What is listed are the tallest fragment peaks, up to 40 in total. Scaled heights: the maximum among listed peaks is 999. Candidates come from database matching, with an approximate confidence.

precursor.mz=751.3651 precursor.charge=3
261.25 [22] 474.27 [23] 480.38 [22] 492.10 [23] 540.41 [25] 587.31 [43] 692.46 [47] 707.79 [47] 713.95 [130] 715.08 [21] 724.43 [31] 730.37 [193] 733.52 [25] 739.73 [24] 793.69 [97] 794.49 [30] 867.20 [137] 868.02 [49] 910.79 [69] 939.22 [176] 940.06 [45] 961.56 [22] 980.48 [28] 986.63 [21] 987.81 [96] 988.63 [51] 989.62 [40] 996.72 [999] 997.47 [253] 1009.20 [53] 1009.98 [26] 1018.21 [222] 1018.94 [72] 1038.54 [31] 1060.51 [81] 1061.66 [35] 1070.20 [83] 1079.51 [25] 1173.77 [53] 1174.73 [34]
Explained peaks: 480.38 y4; 730.37 y6 +HL; 1060.51 y9 +AQM; 1173.77 y10 +L; 587.31 y10++; 793.69 y14++; 867.20 y15++ +F; 910.79 y16++ +S; 939.22 y17++ +G; 996.72 y18++ +D; 1070.20 y19++ +M(ox); 713.95 y19+++; 261.25 b2 +IM(ox); 980.48 b9; 1079.51 b10 +V; 540.41 b10++; 1018.21 b18++; 987.81 y18-H2O++; 1009.20 b18-H2O++; 1061.66 y9 isotope; 1174.73 y10 isotope
Peptide call: IM(ox)DGSFANQVLAQMHLFDAK
ID confidence: 99%
Elemental formula: C99H154N26O30S2
Calculated monoisotopic mass: 2251.0766 Da
Error: -1.4 ppm
Share of listed intensity explained: 75%
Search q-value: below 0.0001
Observed mass: 2251.073 Da

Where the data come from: The study covers Bathymodiolus thermophilus and Bathymodiolus azoricus. Sample conditions: material: gill tissue. The protein sample was treated with trypsin for digestion. The fragment scans are low resolution (about ±0.5 m/z).